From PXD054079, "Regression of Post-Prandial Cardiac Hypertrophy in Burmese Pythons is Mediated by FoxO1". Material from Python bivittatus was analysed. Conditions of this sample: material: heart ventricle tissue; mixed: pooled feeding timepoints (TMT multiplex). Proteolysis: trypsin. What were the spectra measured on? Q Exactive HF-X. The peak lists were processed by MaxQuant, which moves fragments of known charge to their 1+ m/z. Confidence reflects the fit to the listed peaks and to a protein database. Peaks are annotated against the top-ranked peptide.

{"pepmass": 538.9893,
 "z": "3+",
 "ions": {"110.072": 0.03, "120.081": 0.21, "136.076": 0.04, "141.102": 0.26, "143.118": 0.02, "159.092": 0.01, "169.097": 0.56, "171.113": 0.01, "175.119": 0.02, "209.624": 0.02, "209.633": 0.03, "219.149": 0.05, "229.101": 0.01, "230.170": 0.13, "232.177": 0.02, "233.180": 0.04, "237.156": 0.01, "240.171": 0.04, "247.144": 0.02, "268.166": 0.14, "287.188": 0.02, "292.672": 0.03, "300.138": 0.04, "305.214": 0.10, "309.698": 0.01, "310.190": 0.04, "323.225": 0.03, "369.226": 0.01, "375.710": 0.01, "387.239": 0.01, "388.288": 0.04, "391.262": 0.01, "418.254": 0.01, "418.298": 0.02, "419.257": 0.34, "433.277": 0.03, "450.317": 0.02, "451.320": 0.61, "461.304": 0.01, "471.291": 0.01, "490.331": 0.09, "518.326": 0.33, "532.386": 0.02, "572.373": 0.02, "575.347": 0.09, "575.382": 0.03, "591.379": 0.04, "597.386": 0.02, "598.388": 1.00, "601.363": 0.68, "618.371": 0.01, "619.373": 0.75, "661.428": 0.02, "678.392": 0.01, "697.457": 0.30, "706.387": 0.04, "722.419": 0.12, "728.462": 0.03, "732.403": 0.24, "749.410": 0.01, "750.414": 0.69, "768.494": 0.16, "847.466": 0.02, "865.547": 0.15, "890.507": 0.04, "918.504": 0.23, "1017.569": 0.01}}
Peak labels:
mz,ion
451.320,y1
598.388,y2
697.457,y3
768.494,y4
865.547,y5
433.277,y5 2+
419.257,b1
518.326,b2
619.373,b3
750.414,b4
847.466,b5
918.504,b6
1017.569,b7
601.363,b3-H2O
732.403,b4-H2O
391.262,a1
490.331,a2
591.379,a3
722.419,a4
890.507,a6
141.102,int PA-CO
143.118,int AV-CO
169.097,int PA
171.113,int AV
219.149,int VF-CO
229.101,int MP
247.144,int VF
268.166,int PAV
300.138,int MPA
120.081,imm. F
305.214,cleaved tag
ID: (+304.21)-NVTMPAVFK(+304.21) [confident]
Modifications: a TMTpro tag on the N-terminus and a TMTpro tag on K9 | Chemical formula: C62[13C]14H125N13[15N]4O18S | Calculated monoisotopic mass: 1613.9460 Da | Bond coverage: 8 of 8 | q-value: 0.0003 | Protein: 60S ribosomal protein L4 (RPL4, A0A9F2MVS3) | Location: 31-39 | Species: Python bivittatus | Residues the ladder does not order: none